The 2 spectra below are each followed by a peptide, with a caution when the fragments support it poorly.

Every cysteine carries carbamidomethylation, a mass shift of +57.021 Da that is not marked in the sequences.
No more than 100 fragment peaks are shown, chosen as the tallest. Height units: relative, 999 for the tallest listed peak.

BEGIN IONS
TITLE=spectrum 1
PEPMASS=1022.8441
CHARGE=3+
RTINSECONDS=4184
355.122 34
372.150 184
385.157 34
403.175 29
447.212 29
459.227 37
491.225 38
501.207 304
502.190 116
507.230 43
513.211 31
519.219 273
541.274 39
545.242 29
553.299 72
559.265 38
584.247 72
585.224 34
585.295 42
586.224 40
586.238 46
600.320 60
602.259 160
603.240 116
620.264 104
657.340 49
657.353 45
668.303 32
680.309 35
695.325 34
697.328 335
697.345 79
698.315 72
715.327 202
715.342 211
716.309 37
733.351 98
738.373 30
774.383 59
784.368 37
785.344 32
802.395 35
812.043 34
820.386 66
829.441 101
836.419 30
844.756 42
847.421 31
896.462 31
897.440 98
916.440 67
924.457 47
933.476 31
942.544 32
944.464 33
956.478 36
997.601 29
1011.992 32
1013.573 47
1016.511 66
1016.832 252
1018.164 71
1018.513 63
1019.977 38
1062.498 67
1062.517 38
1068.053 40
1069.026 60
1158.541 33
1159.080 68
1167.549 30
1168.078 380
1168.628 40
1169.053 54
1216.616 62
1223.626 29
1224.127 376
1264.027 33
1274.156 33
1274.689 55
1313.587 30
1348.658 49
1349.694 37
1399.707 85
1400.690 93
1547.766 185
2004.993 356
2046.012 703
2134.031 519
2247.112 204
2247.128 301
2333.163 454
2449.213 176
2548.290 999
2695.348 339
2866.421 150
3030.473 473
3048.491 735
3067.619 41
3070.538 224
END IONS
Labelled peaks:
553.299	y4
829.441	y6
942.544	y7
1013.573	y8
600.320	y10 2+
657.340	y11 2+
1400.690	y12
1547.766	y13
774.383	y13 2+
2004.993	y18
2134.031	y19
2247.112	y20
1224.127	y22 2+
2548.290	y23
2695.348	y24
2866.421	y26
372.150	b4
519.219	b5
620.264	b6
733.351	b7
820.386	b8
933.476	b9
1062.517	b10
1159.080	y21-NH3 2+
355.122	b4-NH3
501.207	b5-H2O
502.190	b5-NH3
602.259	b6-H2O
603.240	b6-NH3
715.342	b7-H2O
916.440	b9-NH3
491.225	a5
1016.832	precursor-H2O 3+
Leading candidate: EAGNFTISLEGTEGLFSNGQ[Deamidated]AIYLYDKK
Estimated confidence: 0.80
Other contenders: EAGNFTISLEGTEGLFSN[Deamidated]GQAIYLYDKK, 0.15

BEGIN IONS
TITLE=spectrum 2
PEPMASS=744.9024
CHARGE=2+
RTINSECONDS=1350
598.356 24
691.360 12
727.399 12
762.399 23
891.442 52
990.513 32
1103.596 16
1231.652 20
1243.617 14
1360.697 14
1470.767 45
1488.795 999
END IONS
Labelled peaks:
691.360	y6
762.399	y7
891.442	y8
990.513	y9
1103.596	y10
1231.652	y11
1360.697	y12
598.356	b5
727.399	b6
1243.617	b11
1488.795	precursor
Leading candidate: KEQLVEATNTEVK
Estimated confidence: 0.75
Other contenders: none found

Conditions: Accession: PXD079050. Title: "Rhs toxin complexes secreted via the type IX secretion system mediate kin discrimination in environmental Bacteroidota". The analysed material came from Chryseobacterium nematophagum. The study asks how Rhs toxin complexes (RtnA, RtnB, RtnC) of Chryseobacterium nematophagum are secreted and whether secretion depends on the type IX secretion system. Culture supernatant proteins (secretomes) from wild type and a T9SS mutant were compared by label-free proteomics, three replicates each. Conditions of this sample: material: culture supernatant (secreted proteins); genotype: wild type; time: overnight culture; extract: TCA precipitation. Digestion enzyme: trypsin. The instrument in this experiment was timsTOF HT.